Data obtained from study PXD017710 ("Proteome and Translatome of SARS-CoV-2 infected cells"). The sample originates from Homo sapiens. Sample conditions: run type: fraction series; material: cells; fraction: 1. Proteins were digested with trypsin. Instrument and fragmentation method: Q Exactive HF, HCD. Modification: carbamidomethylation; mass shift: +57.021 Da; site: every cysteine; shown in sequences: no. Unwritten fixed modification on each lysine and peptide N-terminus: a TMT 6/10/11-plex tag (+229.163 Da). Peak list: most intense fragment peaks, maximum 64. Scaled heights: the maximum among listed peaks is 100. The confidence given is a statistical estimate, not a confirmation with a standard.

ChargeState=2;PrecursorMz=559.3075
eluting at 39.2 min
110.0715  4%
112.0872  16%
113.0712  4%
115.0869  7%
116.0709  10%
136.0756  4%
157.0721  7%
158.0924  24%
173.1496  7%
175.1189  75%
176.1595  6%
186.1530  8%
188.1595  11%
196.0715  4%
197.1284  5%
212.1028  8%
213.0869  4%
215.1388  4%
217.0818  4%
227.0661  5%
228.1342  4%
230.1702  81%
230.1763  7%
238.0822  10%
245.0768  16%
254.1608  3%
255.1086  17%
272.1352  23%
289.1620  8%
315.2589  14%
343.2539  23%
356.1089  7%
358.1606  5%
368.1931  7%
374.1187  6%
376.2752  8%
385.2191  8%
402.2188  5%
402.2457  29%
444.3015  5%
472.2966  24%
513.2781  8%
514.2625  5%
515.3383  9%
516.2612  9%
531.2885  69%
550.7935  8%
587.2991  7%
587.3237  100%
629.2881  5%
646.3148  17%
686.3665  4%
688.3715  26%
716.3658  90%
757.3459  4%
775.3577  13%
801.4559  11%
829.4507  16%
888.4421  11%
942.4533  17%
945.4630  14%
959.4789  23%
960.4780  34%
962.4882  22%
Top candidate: LEDELNR
Reliability: 80%
Other candidates: IEDELNR (prob. 15%)
Fragment matches, assuming the first: 112.0872 is imm(R-NH3), 158.0924 is y1-NH3, 175.1189 is y1, 217.0818 is int(ED-CO), 227.0661 is int(ED-H2O), 228.1342 is int(LN), 230.1702 is whole tag, 245.0768 is int(ED), 272.1352 is y2-NH3, 289.1620 is y2, 315.2589 is a1, 343.2539 is b1, 356.1089 is int(EDE-H2O), 358.1606 is int(DEL), 374.1187 is int(EDE), 385.2191 is y3-NH3, 402.2457 is y3, 444.3015 is a2, 472.2966 is b2, 513.2781 is y4-H2O, 514.2625 is y4-NH3, 531.2885 is y4, 550.7935 is precursor-NH3 2+, 587.3237 is b3, 629.2881 is y5-NH3, 646.3148 is y5, 688.3715 is a4, 716.3658 is b4, 757.3459 is y6-H2O, 775.3577 is y6, 801.4559 is a5, 829.4507 is b5